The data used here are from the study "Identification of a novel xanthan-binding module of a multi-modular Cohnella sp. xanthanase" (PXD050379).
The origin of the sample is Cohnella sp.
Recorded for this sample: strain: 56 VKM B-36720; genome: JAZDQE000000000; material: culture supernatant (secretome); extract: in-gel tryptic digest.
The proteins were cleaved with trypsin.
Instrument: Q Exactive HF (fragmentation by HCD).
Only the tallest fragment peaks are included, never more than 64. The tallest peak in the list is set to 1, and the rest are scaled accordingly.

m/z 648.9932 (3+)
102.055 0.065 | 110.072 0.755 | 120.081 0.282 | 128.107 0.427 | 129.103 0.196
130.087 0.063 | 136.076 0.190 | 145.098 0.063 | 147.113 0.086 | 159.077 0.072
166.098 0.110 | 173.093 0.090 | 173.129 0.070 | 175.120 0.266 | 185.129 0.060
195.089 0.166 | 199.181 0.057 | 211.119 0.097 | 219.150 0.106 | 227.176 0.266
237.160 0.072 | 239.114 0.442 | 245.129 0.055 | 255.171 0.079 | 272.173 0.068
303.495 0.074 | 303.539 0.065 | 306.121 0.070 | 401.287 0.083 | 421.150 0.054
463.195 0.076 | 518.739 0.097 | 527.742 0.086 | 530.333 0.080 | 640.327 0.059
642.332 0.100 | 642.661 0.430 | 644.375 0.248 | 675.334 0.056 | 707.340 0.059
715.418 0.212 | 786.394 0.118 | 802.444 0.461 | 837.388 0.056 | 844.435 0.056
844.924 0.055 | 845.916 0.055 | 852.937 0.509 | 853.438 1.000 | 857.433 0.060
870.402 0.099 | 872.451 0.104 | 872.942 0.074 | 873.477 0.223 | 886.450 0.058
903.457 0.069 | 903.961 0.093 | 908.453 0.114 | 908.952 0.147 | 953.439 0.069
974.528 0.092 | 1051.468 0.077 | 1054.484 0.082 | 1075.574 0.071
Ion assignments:
- imm. H, 110.072
- y7, 802.444
- a1, 128.107
- a2, 227.176
- y1, 175.120
- y5, 644.375
- y8, 873.477
- y6, 715.418
- imm. Y, 136.076
- internal HG, 195.089
- b7, 870.402
- y9, 974.528
- internal TA, 173.093
- b9-H2O 2+, 527.742
- y3, 401.287
- b9-H2O, 1054.484
- y4, 530.333
- b2, 255.171
- b2-H2O, 237.160
- internal AS, 159.077
- y10, 1075.574
- b8-H2O, 953.439
- imm. E, 102.055
- internal TA-CO, 145.098
- b6, 707.340
- y16-H2O 2+, 886.450
- y15-NH3 2+, 837.388
- y15 2+, 845.916
Best candidate: (+42.01)-LVEEHGYTTASANELLR
Match confidence: moderate
Precursor neutral mass: 1943.958 Da